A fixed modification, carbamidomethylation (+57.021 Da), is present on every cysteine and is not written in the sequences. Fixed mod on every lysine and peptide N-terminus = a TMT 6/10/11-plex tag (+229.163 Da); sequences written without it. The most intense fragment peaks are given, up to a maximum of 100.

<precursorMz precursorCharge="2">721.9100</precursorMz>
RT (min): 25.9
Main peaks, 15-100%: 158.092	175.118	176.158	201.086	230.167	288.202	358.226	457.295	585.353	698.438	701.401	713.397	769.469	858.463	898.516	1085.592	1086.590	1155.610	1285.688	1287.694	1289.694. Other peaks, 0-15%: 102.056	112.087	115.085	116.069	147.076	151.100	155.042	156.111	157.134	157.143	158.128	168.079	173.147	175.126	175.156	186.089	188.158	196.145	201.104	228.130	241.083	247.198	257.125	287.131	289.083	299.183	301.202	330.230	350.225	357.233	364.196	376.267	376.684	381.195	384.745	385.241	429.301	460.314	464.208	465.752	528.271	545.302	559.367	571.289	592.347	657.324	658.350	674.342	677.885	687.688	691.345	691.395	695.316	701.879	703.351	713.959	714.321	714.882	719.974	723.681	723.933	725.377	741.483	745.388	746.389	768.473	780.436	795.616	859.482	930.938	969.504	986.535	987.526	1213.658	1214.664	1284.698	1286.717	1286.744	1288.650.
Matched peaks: 175.118 (y1) | 288.202 (y2) | 545.302 (y4) | 674.342 (y5) | 745.388 (y6) | 858.463 (y7) | 986.535 (y8) | 1085.592 (y9) | 358.226 (b1) | 457.295 (b2) | 585.353 (b3) | 698.438 (b4) | 769.469 (b5) | 898.516 (b6) | 1155.610 (b8) | 158.092 (y1-NH3) | 528.271 (y4-NH3) | 657.324 (y5-NH3) | 969.504 (y8-NH3) | 330.230 (a1) | 429.301 (a2) | 741.483 (a5) | 713.397 (precursor-NH3++) | 201.086 (int(AE)) | 102.056 (imm(E)) | 112.087 (imm(R-NH3)) | 230.167 (intact tag) | 1086.590 (y9 13C)
Proposed peptide: QVQLAEQEIR - secure, 99%
Modified residues: only the fixed ones
Formula: C59[13C]4H108N17[15N]O20
Calculated monoisotopic mass: 1441.8092 Da
Error: -2.6 ppm
Cleavages seen: 8 of 9
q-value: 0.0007
Observed mass: 1441.805 Da
Residues the ladder does not order: Q7-E8

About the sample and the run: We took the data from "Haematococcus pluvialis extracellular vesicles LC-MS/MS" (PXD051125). Recorded for this sample: organism: Haematococcus pluvialis; material: extracellular vesicles from culture medium; treatment: high light (350 µmol/m2/s) and sodium acetate (45 mM) stress; extract: exosome protein extraction kit, tryptic peptides; method: TMT labelling, HPLC fractionation, LC-MS/MS. Proteolysis was carried out with trypsin.